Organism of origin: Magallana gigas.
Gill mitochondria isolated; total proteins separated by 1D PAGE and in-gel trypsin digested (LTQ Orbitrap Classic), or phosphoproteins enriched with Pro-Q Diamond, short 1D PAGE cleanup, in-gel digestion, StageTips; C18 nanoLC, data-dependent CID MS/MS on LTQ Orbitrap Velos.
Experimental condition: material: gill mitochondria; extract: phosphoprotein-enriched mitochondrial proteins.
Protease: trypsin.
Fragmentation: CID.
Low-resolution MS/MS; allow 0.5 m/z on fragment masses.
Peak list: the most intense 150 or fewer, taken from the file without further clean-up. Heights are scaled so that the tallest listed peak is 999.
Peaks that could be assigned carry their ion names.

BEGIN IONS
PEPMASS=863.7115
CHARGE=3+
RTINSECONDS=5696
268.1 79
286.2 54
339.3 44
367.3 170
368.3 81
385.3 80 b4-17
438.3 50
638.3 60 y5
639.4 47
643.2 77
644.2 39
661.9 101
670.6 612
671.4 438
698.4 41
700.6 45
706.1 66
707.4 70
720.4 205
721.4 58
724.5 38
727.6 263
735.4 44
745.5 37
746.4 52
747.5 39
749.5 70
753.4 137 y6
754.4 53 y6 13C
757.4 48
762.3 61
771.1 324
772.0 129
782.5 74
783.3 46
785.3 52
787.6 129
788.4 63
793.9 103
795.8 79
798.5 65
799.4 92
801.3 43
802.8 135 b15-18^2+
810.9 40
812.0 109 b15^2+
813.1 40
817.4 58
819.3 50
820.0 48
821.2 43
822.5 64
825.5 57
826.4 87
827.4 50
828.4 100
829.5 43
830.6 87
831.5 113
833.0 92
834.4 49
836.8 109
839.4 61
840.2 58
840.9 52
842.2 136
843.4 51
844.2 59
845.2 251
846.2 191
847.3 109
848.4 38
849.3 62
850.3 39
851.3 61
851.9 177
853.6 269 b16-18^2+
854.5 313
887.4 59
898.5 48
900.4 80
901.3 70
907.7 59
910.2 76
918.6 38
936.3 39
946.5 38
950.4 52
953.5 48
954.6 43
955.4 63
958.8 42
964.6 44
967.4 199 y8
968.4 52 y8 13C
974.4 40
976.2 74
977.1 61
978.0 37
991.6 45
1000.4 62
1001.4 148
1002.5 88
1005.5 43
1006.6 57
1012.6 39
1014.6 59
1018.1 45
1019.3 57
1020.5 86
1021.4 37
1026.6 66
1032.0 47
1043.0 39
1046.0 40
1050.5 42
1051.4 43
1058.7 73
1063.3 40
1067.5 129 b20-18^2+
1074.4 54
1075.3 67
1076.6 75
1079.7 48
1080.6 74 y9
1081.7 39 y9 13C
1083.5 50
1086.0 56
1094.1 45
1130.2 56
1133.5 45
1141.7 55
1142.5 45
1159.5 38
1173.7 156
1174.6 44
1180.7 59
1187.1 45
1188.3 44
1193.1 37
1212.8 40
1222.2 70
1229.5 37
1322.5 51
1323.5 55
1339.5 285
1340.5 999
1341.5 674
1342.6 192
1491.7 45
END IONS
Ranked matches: {"SVTNFSSAHDTDC[Carbamidomethyl]SLTIDTVMC[Carbamidomethyl]K": "98%"}
Precursor mass error: -2.6 ppm | Explained intensity: 10% | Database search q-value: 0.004 | Observed mass: 2588.113 Da | Order not fixed by the main ion series: S1-S14, T16-I17, T19-K23